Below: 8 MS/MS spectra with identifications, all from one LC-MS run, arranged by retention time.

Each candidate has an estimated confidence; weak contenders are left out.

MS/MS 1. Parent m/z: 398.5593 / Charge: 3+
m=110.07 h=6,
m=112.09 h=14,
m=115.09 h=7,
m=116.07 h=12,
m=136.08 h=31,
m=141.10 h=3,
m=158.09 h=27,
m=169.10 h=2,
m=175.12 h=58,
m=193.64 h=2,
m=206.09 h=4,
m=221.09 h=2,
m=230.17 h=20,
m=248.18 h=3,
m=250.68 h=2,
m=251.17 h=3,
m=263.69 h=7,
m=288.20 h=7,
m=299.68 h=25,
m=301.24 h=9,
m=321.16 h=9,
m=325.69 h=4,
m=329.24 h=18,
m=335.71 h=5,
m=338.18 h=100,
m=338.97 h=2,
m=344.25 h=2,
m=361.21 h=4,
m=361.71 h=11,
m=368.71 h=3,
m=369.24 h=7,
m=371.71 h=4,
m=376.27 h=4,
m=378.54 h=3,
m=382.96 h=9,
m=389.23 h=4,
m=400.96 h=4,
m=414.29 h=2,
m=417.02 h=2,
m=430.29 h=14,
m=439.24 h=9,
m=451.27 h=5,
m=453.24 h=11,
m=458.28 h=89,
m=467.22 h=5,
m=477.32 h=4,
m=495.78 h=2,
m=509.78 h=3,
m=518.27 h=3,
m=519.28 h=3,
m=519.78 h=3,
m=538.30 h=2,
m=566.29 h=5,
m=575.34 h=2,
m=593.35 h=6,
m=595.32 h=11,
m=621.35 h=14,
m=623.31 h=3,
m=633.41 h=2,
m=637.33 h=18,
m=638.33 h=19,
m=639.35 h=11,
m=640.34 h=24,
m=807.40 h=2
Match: [TMT6plex]-RPDGSYIR with an M+1 precursor - near certain
Explained intensity: 31%
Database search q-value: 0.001
Ion assignments: 112.09 -> Imm-R-NH3, 136.08 -> Imm-Y, 158.09 -> y1-NH3, 175.12 -> y1, 193.64 -> b1++, 230.17 -> cleaved tag, 288.20 -> y2, 299.68 -> b3++, 371.71 -> b5++, 451.27 -> y3, 453.24 -> b6++, 509.78 -> b7++, 538.30 -> y4, 595.32 -> y5, 807.40 -> y7

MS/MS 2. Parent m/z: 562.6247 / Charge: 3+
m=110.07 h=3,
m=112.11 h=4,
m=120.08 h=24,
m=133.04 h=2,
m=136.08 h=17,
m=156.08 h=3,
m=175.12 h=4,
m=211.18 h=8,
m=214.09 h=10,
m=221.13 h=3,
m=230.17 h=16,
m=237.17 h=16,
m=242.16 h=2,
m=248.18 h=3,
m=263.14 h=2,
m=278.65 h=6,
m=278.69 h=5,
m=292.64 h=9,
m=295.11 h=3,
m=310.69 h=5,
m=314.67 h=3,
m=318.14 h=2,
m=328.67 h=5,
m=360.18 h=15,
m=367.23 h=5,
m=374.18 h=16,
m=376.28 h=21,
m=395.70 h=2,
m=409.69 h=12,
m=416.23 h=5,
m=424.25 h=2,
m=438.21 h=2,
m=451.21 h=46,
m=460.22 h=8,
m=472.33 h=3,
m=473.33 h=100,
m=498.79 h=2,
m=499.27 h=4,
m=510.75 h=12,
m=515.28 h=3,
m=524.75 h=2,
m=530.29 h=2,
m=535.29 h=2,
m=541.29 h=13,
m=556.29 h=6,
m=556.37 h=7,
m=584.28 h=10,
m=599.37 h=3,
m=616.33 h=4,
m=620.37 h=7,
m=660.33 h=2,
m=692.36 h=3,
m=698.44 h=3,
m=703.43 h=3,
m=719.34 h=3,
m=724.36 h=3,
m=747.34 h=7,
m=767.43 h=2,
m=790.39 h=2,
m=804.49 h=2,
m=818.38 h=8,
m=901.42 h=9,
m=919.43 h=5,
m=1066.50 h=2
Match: [TMT6plex]-HGC[Carbamidomethyl]YATFM[Oxidation]PK[TMT6plex] - near certain
Error: +3.1 ppm
Explained intensity: 76%
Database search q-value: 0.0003
Ion assignments: 110.07 -> Imm-H, 120.08 -> Imm-F, 133.04 -> Imm-C(cam), 136.08 -> Imm-Y, 230.17 -> cleaved tag, 237.17 -> y2++, 278.69 -> y3-CH4SO++, 292.64 -> b3++, 295.11 -> internal FM[Oxidation], 310.69 -> y3++, 367.23 -> b1, 374.18 -> b4++, 376.28 -> y1, 409.69 -> b5++, 424.25 -> b2, 451.21 -> b6-H2O++, 460.22 -> b6++, 473.33 -> y2, 524.75 -> b7-H2O++, 541.29 -> p-CH4SO+++, 556.29 -> a3, 556.37 -> y3-CH4SO, 584.28 -> b3, 620.37 -> y3, 703.43 -> y4-CH4SO, 747.34 -> b4, 767.43 -> y4, 790.39 -> a5, 804.49 -> y5-CH4SO, 818.38 -> b5, 901.42 -> b6-H2O, 919.43 -> b6, 1066.50 -> b7

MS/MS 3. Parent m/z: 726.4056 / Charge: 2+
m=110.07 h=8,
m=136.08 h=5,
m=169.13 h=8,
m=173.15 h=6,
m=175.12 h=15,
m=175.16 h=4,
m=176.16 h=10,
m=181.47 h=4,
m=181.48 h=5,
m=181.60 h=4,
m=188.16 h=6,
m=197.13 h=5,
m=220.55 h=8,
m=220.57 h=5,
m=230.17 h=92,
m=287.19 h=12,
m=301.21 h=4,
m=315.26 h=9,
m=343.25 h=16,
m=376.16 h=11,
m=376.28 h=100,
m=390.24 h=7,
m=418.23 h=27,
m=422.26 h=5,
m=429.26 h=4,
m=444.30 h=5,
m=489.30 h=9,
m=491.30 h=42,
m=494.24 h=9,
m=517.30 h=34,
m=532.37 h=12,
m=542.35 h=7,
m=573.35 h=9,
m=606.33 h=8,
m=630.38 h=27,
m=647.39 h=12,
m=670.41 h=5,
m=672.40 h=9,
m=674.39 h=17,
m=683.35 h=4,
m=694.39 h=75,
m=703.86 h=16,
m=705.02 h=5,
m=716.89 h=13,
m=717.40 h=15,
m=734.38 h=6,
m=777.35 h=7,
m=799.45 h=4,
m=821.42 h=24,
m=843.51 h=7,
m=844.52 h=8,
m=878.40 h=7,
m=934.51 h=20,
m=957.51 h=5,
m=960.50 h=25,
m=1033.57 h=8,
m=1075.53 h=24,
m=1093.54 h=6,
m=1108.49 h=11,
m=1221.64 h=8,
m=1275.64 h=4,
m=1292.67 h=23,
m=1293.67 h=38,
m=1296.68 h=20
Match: [TMT6plex]-GMVLSQDDK[TMT6plex] with an M+1 precursor - near certain
Explained intensity: 50%
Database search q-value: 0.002
Ion assignments: 230.17 -> cleaved tag, 287.19 -> b1, 376.28 -> y1, 390.24 -> a2, 418.23 -> b2, 489.30 -> a3, 491.30 -> y2, 517.30 -> b3, 606.33 -> y3, 630.38 -> b4, 716.89 -> p-H2O++, 734.38 -> y4, 821.42 -> y5, 934.51 -> y6, 960.50 -> b7, 1033.57 -> y7, 1075.53 -> b8

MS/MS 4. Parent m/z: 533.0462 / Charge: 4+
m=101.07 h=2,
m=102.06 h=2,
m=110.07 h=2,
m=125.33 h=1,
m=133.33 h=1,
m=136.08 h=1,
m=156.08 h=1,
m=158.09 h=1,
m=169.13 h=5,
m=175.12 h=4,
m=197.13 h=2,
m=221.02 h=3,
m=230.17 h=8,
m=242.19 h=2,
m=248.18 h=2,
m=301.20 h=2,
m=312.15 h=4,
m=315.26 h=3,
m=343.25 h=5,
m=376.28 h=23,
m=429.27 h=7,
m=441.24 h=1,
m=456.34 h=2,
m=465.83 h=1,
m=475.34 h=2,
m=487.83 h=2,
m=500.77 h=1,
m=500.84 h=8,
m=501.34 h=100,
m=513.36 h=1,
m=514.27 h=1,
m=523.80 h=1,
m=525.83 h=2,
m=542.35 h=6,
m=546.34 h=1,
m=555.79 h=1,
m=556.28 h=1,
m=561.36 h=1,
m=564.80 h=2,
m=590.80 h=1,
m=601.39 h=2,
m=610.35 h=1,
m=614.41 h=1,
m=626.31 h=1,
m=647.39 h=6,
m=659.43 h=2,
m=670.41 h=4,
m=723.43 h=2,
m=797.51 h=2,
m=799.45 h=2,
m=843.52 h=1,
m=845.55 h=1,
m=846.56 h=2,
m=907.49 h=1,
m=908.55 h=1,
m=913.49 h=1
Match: [TMT6plex]-AGALQENNTSAPVN[Deamidated]GVK[TMT6plex] - very likely
Error: +1.3 ppm
Explained intensity: 27%
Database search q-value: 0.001
Ion assignments: 101.07 -> Imm-Q, 102.06 -> Imm-E, 230.17 -> cleaved tag, 312.15 -> internal PVN[Deamidated], 376.28 -> y1, 429.27 -> b3, 475.34 -> y2, 542.35 -> b4, 647.39 -> y4, 670.41 -> b5, 799.45 -> b6, 843.52 -> y6, 913.49 -> b7

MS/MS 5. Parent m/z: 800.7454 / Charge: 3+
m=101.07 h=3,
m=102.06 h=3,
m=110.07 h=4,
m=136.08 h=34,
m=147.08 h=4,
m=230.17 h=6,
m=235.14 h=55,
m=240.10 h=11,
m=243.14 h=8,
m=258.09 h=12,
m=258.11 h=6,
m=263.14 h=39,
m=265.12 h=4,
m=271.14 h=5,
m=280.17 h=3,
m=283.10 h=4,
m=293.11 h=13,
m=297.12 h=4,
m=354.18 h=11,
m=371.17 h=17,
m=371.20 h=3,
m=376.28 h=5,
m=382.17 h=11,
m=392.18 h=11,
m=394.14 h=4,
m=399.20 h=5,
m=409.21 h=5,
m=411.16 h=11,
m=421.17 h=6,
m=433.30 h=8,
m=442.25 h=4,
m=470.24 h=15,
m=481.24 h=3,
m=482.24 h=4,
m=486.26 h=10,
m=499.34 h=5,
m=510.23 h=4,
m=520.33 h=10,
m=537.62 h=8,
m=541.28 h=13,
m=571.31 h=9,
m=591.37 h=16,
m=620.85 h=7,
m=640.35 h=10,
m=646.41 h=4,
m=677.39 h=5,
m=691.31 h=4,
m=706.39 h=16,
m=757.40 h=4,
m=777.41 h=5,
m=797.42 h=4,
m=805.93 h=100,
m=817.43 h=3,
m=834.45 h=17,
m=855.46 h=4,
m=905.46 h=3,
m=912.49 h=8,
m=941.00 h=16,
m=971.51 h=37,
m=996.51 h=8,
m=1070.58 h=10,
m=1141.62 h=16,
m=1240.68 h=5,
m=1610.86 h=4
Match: VYEQGGGVPC[Carbamidomethyl]LVAVHQDASGK[TMT6plex] - near certain
Error: +1.6 ppm
Explained intensity: 84%
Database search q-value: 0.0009
Ion assignments: 101.07 -> Imm-Q, 102.06 -> Imm-E, 110.07 -> Imm-H, 136.08 -> Imm-Y, 230.17 -> cleaved tag, 235.14 -> a2, 240.10 -> internal EQ-H2O, 258.09 -> internal PC[Carbamidomethyl], 258.11 -> internal EQ, 263.14 -> b2, 265.12 -> internal YE-CO, 271.14 -> internal GGGV, 293.11 -> internal YE, 371.17 -> internal PC[Carbamidomethyl]L, 376.28 -> y1, 392.18 -> b3, 421.17 -> internal YEQ, 433.30 -> y2, 470.24 -> internal VPC[Carbamidomethyl]L, 486.26 -> y7++, 520.33 -> y3, 541.28 -> internal PC[Carbamidomethyl]LVA, 571.31 -> y9++, 591.37 -> y4, 620.85 -> y10++, 640.35 -> internal PC[Carbamidomethyl]LVAV, 677.39 -> y11++, 691.31 -> b7, 706.39 -> y5, 757.40 -> y12++, 797.42 -> y13-NH3++, 805.93 -> y13++, 817.43 -> y6-NH3, 834.45 -> y6, 855.46 -> y14++, 912.49 -> y16++, 941.00 -> y17++, 971.51 -> y7, 996.51 -> y18-NH3++, 1070.58 -> y8, 1141.62 -> y9, 1240.68 -> y10, 1610.86 -> y13

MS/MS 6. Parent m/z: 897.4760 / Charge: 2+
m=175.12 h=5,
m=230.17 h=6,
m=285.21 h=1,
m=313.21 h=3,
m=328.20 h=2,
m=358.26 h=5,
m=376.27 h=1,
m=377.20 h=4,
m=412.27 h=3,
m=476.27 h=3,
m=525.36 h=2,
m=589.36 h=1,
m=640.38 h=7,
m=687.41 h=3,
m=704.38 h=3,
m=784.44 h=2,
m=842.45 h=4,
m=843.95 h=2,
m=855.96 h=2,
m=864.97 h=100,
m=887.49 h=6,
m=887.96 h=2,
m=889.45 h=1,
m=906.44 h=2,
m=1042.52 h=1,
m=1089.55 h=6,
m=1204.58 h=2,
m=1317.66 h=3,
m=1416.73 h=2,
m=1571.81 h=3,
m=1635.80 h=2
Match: [TMT6plex]-M[Oxidation]VIDSDAEASALGLR with an M+1 precursor - near certain
Explained intensity: 88%
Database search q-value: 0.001
Ion assignments: 175.12 -> y1, 230.17 -> cleaved tag, 328.20 -> y3-NH3, 377.20 -> b1, 412.27 -> b2-CH4SO, 476.27 -> b2, 525.36 -> b3-CH4SO, 589.36 -> b3, 640.38 -> b4-CH4SO, 687.41 -> y7, 704.38 -> b4, 842.45 -> b6-CH4SO, 864.97 -> p-CH4SO++, 887.49 -> y9, 887.96 -> p-H2O++, 906.44 -> b6, 1042.52 -> b8-CH4SO, 1089.55 -> y11, 1204.58 -> y12, 1317.66 -> y13, 1416.73 -> y14

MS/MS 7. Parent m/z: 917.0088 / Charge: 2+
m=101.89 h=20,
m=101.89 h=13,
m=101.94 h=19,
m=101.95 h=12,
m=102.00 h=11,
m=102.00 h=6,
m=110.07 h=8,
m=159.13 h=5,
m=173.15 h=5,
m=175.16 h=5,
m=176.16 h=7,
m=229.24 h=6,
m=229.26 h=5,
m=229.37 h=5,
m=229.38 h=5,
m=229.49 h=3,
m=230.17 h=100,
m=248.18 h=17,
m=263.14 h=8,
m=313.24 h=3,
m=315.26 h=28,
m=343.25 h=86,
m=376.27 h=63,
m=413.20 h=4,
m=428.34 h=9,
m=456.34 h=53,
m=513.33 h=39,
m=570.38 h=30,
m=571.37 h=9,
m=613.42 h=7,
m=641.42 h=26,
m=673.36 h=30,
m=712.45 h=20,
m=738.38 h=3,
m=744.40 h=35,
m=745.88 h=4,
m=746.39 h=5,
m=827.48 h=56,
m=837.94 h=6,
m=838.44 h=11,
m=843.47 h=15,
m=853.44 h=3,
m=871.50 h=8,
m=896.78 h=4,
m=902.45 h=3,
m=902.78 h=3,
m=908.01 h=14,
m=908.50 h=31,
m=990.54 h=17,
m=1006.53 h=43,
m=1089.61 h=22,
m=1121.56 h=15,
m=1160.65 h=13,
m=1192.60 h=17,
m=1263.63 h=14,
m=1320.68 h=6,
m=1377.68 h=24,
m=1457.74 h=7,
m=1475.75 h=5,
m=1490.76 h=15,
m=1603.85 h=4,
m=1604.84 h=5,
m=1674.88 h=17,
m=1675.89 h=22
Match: [TMT6plex]-LINAADYVAC[Carbamidomethyl]HK[TMT6plex] - near certain
Error: +0.6 ppm
Explained intensity: 77%
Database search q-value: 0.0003
Ion assignments: 110.07 -> Imm-H, 230.17 -> cleaved tag, 263.14 -> internal YV, 315.26 -> a1, 343.25 -> b1, 376.27 -> y1, 428.34 -> a2, 456.34 -> b2, 513.33 -> y2, 570.38 -> b3, 613.42 -> a4, 641.42 -> b4, 673.36 -> y3, 712.45 -> b5, 744.40 -> y4, 745.88 -> y11++, 746.39 -> y11++ iso1, 827.48 -> b6, 843.47 -> y5, 908.01 -> p-H2O++, 908.50 -> p-NH3++, 990.54 -> b7, 1006.53 -> y6, 1089.61 -> b8, 1121.56 -> y7, 1160.65 -> b9, 1192.60 -> y8, 1263.63 -> y9, 1320.68 -> b10, 1377.68 -> y10, 1457.74 -> b11, 1490.76 -> y11

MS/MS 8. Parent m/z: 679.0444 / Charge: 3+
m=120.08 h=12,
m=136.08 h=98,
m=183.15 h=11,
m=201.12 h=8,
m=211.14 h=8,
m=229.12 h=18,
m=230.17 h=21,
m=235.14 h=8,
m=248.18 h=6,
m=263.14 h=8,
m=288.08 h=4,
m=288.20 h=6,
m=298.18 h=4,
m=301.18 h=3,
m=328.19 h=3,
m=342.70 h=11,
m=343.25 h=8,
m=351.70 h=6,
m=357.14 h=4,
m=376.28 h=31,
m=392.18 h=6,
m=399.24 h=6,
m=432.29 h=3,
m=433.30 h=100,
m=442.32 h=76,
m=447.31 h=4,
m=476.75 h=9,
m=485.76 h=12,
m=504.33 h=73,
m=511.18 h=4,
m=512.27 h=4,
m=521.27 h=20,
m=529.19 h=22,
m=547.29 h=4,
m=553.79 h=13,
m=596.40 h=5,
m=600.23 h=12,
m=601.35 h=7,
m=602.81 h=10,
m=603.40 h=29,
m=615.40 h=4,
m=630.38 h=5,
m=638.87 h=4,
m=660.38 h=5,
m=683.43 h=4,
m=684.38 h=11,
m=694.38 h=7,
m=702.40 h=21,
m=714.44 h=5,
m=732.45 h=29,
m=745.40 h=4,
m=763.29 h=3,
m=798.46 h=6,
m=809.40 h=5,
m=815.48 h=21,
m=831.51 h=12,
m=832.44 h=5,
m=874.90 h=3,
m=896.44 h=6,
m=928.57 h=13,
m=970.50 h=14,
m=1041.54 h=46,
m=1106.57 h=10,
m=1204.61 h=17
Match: [TMT6plex]-IVPGSN[Deamidated]GDAYVEVAGK[TMT6plex] - near certain
Error: +3.7 ppm
Explained intensity: 68%
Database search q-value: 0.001
Ion assignments: 136.08 -> Imm-Y, 201.12 -> internal VE-CO, 229.12 -> internal VE, 230.17 -> cleaved tag, 235.14 -> internal YV-CO, 263.14 -> internal YV, 288.08 -> internal N[Deamidated]GD, 328.19 -> internal VEV, 343.25 -> b1, 357.14 -> internal PGSN[Deamidated], 376.28 -> y1, 392.18 -> internal YVE, 433.30 -> y2, 442.32 -> b2, 504.33 -> y3, 529.19 -> internal PGSN[Deamidated]GD, 596.40 -> b4, 603.40 -> y4, 683.43 -> b5, 714.44 -> y5-H2O, 732.45 -> y5, 798.46 -> b6, 831.51 -> y6, 970.50 -> b8, 1041.54 -> b9, 1204.61 -> b10

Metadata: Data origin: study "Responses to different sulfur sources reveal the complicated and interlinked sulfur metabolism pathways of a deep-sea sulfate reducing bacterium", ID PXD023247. The sample is from Oceanidesulfovibrio marinus. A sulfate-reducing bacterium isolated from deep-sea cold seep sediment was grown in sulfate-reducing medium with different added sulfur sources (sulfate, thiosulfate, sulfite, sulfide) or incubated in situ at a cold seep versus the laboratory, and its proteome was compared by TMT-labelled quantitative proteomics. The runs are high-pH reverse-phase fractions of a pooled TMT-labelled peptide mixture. Peptides were produced with trypsin as the protease. Precursors were fragmented using HCD; instrument: Q Exactive Plus.